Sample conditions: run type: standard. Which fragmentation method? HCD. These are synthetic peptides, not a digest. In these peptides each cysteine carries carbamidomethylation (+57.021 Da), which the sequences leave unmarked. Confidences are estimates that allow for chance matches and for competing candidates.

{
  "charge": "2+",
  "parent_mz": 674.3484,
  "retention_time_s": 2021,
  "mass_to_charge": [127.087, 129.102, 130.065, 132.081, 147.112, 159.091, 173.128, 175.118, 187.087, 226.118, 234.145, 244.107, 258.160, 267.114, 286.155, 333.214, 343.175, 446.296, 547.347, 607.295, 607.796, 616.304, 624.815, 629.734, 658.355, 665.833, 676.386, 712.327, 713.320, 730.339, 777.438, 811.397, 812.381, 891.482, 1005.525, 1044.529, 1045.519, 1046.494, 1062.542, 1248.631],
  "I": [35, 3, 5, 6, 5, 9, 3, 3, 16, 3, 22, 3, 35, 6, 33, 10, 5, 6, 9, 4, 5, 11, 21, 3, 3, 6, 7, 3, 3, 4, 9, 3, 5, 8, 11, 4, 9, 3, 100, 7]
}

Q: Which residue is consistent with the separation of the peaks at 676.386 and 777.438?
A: A gap of 101.052 fits threonine (T), residue mass 101.048.

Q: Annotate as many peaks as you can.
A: y1 (147.112); y2 (234.145); y3 (333.214); y4 (446.296); y5 (547.347); y6 (676.386); y7 (777.438); y8 (891.482); y9 (1005.525); y10 (1062.542); y11 (1248.631); y11++ (624.815); b2 (286.155); b3 (343.175); y1-H2O (129.102); y10-H2O (1044.529); y10-NH3 (1045.519); y11-NH3++ (616.304); a2 (258.160); prec-NH3++ (665.833); int. WG (244.107); Imm-W (159.091)

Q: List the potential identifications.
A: VWGNNTETLVSK (high)

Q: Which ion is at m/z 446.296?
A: What appears at m/z 446.296 is y4, namely the last 4 residues (LVSK), charge 1+.

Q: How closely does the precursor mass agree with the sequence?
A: -0.6 ppm, based on a calculated m/z of 674.3488.

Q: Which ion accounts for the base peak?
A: The annotation at m/z 1062.542 is y10, which stands for the last 10 residues (GNNTETLVSK), charge 1+.